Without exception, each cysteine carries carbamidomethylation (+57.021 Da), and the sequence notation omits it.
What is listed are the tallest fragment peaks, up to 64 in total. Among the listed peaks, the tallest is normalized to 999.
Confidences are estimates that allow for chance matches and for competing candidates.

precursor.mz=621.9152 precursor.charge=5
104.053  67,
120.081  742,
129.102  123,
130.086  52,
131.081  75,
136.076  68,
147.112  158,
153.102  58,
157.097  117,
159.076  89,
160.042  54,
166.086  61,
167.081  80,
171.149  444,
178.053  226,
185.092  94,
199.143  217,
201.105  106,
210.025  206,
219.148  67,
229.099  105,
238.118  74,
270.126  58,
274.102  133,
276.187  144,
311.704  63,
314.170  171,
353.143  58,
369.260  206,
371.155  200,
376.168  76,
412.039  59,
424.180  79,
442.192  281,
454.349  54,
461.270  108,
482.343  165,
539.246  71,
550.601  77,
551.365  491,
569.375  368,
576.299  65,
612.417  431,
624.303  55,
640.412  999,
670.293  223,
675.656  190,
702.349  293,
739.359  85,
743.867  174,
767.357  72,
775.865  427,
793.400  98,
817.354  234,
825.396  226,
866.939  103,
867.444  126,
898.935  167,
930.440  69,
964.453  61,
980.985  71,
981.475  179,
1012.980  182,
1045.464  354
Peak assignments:
| m/z | ion |
|---|---|
| 147.112 | y1 |
| 461.270 | y4 |
| 576.299 | y5 |
| 739.359 | y6 |
| 624.303 | y10++ |
| 702.349 | y12++ |
| 775.865 | y13++ |
| 825.396 | y14++ |
| 550.601 | y14+++ |
| 898.935 | y15++ |
| 964.453 | y16++ |
| 1012.980 | y17++ |
| 675.656 | y17+++ |
| 369.260 | b3 |
| 482.343 | b4 |
| 569.375 | b5 |
| 640.412 | b6 |
| 129.102 | y1-H2O |
| 130.086 | y1-NH3 |
| 743.867 | y13-CH4SO++ |
| 767.357 | y13-NH3++ |
| 793.400 | y14-CH4SO++ |
| 866.939 | y15-CH4SO++ |
| 980.985 | y17-CH4SO++ |
| 120.081 | b2-NH3++ |
| 551.365 | b5-H2O |
| 276.187 | b5-H2O++ |
| 311.704 | b6-H2O++ |
| 454.349 | a4 |
| 612.417 | a6 |
| 131.081 | internal SA-CO |
| 157.097 | internal GV |
| 159.076 | internal SA |
| 167.081 | internal PS-H2O |
| 185.092 | internal PS |
| 201.105 | internal PM-CO |
| 229.099 | internal PM |
| 274.102 | internal SAD |
| 371.155 | internal PSAD |
| 376.168 | internal PMF |
| 442.192 | internal PSADA |
| 539.246 | internal PSADAP |
| 104.053 | immonium M |
| 136.076 | immonium Y |
| 867.444 | y15-CH4SO++ 13C |
Top hit: RVIISAPSADAPMFVM[Oxidation]GVNHEKYDNSLK
Probability correct: 0.99
Modified residues: oxidation on M16 | Elemental formula: C136H217N37O42S2 | Theoretical neutral mass: 3104.5423 Da | Bonds covered: 15 of 27 | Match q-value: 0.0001 | Neutral mass: 3104.540 Da

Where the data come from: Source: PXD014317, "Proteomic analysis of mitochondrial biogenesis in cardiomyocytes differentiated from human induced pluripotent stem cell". Organisms in this study: Homo sapiens and Mus musculus. Sample details: material: heart; time: neonatal (postnatal day 1); extract: mitochondria-enriched protein extract. Proteolytic enzyme: trypsin. The peptides were measured on Q Exactive.